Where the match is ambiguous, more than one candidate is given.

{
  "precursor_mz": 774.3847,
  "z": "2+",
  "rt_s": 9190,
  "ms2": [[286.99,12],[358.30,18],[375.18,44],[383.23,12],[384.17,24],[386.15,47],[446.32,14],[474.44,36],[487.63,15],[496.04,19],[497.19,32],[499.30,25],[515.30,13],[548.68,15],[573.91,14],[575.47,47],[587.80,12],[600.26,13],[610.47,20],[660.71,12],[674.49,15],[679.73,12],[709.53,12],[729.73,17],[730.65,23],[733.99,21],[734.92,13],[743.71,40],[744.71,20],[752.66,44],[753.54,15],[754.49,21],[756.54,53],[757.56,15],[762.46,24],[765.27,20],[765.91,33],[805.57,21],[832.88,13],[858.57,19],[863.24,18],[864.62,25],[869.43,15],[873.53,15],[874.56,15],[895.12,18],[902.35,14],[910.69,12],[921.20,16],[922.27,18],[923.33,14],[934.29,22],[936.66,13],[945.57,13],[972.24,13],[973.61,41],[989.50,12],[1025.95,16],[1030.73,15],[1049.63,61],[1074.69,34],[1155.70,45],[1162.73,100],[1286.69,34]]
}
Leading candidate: [+43.0058]-ENVIDEMVTVLDK - 0.85
Mods: carbamylation on the N-terminus | Chemical formula: C65H110N16O25S | Monoisotopic mass: 1546.7549 Da | Precursor error: -0.0 ppm | Matched intensity: 40% | From protein: PTS system fructose-specific EIIABC component (fruA, P71012) | Protein positions: 22-34 | Protein's organism: Bacillus subtilis | Observed mass: 1546.755 Da | Order taken from the database: E1-N2, D5-E6, D12-K13
Identified fragments:
375.18  y3 +LDK
474.44  y4 +V
575.47  y5 +T
674.49  y6 +V
805.57  y7 +M
1049.63  y9 +DE
1162.73  y10 +I
286.99  b2 +[+43.0058]-EN
386.15  b3 +V
499.30  b4 +I
874.56  b7 +DEM
973.61  b8 +V
1074.69  b9 +T
1286.69  b11 +VL
1155.70  b10-H2O
358.30  a3 or y3-NH3

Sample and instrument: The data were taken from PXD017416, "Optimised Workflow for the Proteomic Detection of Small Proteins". Biological source: Bacillus subtilis subsp. subtilis str. 168. Sample conditions: strain: 168 trp+; material: cells; extract: Lys-C digest; method: LTQ Orbitrap Elite, CID. Fragment ions were generated by CID. MS2 resolution: low (0.5 m/z tolerance).